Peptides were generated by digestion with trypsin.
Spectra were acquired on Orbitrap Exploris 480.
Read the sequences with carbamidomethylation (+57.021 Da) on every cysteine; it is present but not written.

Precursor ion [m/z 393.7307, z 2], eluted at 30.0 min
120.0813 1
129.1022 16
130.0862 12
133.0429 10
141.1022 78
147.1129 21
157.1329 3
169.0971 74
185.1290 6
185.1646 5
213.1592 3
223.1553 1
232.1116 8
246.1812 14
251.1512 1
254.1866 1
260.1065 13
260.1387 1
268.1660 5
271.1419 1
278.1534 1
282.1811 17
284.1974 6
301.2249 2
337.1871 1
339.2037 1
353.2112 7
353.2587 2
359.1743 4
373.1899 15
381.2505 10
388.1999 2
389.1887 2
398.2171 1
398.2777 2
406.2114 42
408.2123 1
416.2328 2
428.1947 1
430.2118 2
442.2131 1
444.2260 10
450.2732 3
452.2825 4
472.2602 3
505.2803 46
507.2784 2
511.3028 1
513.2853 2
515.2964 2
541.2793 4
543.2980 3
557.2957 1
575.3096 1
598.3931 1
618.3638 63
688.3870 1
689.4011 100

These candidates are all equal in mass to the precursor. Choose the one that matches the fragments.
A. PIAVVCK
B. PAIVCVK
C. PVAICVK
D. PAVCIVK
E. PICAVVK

B, namely PAIVCVK.

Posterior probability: 0.99
Peak annotations:
147.1129: y1
246.1812: y2
406.2114: y3
505.2803: y4
618.3638: y5
689.4011: y6
169.0971: b2
282.1811: b3
381.2505: b4
541.2793: b5
129.1022: y1-H2O
130.0862: y1-NH3
388.1999: y3-H2O
389.1887: y3-NH3
141.1022: a2
254.1866: a3
513.2853: a5
157.1329: AI-CO internal
185.1290: AI internal
185.1646: IV-CO internal
213.1592: IV internal
232.1116: VC-CO internal
260.1065: VC internal
284.1974: AIV internal
359.1743: VCV internal
373.1899: IVC internal
444.2260: AIVC internal
472.2602: IVCV internal
133.0429: imm C(cam)